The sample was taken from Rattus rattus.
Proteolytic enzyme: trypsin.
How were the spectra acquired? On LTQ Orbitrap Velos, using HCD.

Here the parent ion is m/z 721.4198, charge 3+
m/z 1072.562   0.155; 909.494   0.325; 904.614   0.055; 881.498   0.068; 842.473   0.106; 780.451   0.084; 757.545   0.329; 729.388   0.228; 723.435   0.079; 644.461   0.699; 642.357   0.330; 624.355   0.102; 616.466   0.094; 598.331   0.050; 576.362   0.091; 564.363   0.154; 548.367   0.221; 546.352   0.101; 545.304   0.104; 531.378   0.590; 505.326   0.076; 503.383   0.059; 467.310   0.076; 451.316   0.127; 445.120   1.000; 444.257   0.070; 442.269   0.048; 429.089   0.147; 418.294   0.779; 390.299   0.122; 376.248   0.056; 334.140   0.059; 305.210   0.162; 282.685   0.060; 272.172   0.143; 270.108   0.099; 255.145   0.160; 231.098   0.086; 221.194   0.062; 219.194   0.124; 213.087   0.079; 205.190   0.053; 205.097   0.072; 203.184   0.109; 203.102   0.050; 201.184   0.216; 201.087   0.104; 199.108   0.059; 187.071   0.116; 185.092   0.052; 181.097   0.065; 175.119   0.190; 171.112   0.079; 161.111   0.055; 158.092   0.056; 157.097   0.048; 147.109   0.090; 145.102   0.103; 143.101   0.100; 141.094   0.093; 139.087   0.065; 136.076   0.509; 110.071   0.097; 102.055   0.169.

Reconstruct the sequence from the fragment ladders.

Since the precursor at m/z 721.4198 has charge 3+, its neutral mass is 2161.238 Da.

With water plus a proton (19.018) as the starting point, the y ladder from the C-terminus reads:
y1 175.119: +156.101 = R
y2 272.172: +97.053 = P
y4 444.257: +172.085 = a gap that could be A + T
y5 545.304: +101.047 = T
y6 642.357: +97.053 = P
y7 729.388: +87.031 = S
y8 842.473: +113.085 = L/I
y10 1072.562: +230.089 = a gap that could be E + T, or M + V
Subtracting the last y ion from MH+: 1089.68 = residues left unassigned

Beginning at a proton (1.007), read the b ions from the N-terminus:
b1 418.294: +417.287 = L/I with the terminal +304.21
b2 531.378: +113.084 = L/I
b3 644.461: +113.083 = L/I
b4 757.545: +113.084 = L/I
b5 904.614: +147.069 = F

Given the precursor mass, the b ion at 904.614 and the y ion at 1072.562 break bonds that are 186.08 apart: a gap that could be W, or A + D, or E + G

Putting the steps together: [+304.2054]-LLLLF<186.08><230.089>LSPT<172.085>PR. This is not a full sequence. Leu and Ile weigh the same, so both are written L.

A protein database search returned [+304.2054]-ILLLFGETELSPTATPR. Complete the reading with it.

GE weighs 186.064, for the gap of 186.08.
TE weighs 230.090, for the gap of 230.089.
AT weighs 172.085, for the gap of 172.085.
Total: 2161.230 Da calculated, 2161.238 Da from the precursor.

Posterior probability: 0.99
What each peak is: 102.055 [imm E], 157.097 [int. SP-CO], 158.092 [y1-NH3], 171.112 [int. PT-CO], 175.119 [y1], 181.097 [int. PT-H2O], 185.092 [int. SP], 187.071 [int. GE], 199.108 [int. PT], 203.102 [int. ET-CO], 205.097 [int. FG], 213.087 [int. ET-H2O], 231.098 [int. ET], 255.145 [y2-NH3], 272.172 [y2], 305.210 [tag ion], 334.140 [int. FGE], 390.299 [a1], 418.294 [b1], 444.257 [y4], 503.383 [a2], 531.378 [b2], 545.304 [y5], 616.466 [a3], 642.357 [y6], 644.461 [b3], 729.388 [y7], 757.545 [b4], 842.473 [y8], 904.614 [b5], 1072.562 [y10]